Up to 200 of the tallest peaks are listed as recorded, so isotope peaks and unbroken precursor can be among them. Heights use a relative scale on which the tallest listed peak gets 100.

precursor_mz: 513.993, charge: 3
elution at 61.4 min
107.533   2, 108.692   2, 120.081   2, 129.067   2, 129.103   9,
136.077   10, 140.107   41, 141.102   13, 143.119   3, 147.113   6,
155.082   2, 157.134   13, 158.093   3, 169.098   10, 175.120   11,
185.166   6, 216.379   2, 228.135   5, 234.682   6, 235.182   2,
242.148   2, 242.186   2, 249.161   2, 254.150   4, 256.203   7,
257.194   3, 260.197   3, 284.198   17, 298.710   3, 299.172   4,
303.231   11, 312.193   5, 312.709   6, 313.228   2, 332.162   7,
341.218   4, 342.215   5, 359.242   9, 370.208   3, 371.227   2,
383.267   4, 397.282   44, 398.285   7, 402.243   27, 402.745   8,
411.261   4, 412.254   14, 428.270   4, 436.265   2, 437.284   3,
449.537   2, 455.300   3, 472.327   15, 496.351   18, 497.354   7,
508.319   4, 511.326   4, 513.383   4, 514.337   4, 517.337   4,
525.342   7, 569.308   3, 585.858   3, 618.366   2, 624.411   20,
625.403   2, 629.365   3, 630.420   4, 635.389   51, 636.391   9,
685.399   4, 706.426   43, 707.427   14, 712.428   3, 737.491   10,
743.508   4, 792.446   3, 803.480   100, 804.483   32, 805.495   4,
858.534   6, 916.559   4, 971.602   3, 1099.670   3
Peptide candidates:
1) IVK(prop)VQLPAYLK(prop)R (prob. 0.90)
Source protein: CDGSH iron-sulfur domain-containing protein 2 (CISD2, Q8N5K1); Residues: 9-20; Measured neutral mass: 1538.957 Da
Fragment ions: 136.077 -> immonium Y; 141.102 -> internal PA-CO; 158.093 -> y1-NH3; 169.098 -> internal PA; 175.120 -> y1; 185.166 -> a2; 228.135 -> internal VQ; 256.203 -> internal VK(prop)-CO; 284.198 -> internal VK(prop); 312.709 -> b5^2+; 332.162 -> internal PAY; 341.218 -> internal VQL; 342.215 -> y2-NH3; 359.242 -> y2; 383.267 -> internal VK(prop)V; 397.282 -> b3; 398.285 -> b3 M+1; 402.243 -> y6^2+; 402.745 -> y6^2+ M+1; 412.254 -> internal K(prop)VQ; 455.300 -> y3-NH3; 472.327 -> y3; 496.351 -> b4; 497.354 -> b4 M+1; 508.319 -> precursor-NH3^3+; 511.326 -> internal VK(prop)VQ; 525.342 -> internal K(prop)VQL; 618.366 -> y4-NH3; 624.411 -> b5; 629.365 -> internal PAYLK(prop); 635.389 -> y4; 636.391 -> y4 M+1; 706.426 -> y5; 707.427 -> y5 M+1; 737.491 -> b6; 803.480 -> y6; 804.483 -> y6 M+1; 916.559 -> y7

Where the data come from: Species of origin: Homo sapiens. Conditions of this sample: strain: U2OS; material: cells (histone gel bands from total extract). The proteins were cleaved with trypsin. The spectra come from Q Exactive HF, and fragmentation was by HCD.